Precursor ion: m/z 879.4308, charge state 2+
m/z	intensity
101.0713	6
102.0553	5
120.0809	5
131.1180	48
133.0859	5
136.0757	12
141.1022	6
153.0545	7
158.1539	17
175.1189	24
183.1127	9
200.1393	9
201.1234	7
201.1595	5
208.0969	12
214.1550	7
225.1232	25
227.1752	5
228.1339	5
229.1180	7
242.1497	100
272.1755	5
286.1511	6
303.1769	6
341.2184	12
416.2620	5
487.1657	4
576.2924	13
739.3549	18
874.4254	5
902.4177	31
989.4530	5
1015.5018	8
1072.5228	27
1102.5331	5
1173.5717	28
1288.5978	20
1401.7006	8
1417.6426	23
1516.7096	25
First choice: LQVEDTGIYYC[+57.0215]LQR
P(correct): 0.99
Modified residues: carbamidomethylation on C11
Monoisotopic mass: 1756.8454 Da
Mass error: +0.9 ppm
Explained intensity: 75%
Organism: Rattus norvegicus
Order not fixed by the main ion series: L1-Q2
Assignments:
101.0713	6	imm(Q)
102.0553	5	imm(E)
120.0809	5	?
131.1180	48	?
133.0859	5	?
136.0757	12	imm(Y)
141.1022	6	?
153.0545	7	?
158.1539	17	?
175.1189	24	y1
183.1127	9	?
200.1393	9	int. QV-CO
201.1234	7	int. VE-CO
201.1595	5	?
208.0969	12	?
214.1550	7	a2
225.1232	25	b2-NH3
227.1752	5	?
228.1339	5	int. QV
229.1180	7	int. VE
242.1497	100	b2
272.1755	5	?
286.1511	6	y2-NH3
303.1769	6	y2
341.2184	12	b3
416.2620	5	y3
487.1657	4	int. YYC[+57.0215]
576.2924	13	y4
739.3549	18	y5
874.4254	5	?
902.4177	31	y6
989.4530	5	?
1015.5018	8	y7
1072.5228	27	y8
1102.5331	5	?
1173.5717	28	y9
1288.5978	20	y10
1401.7006	8	?
1417.6426	23	y11
1516.7096	25	y12

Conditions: The sample comes from Rattus norvegicus. Experimental condition: method: nanoLC-MS/MS, data-dependent acquisition, label-free. Digestion: trypsin.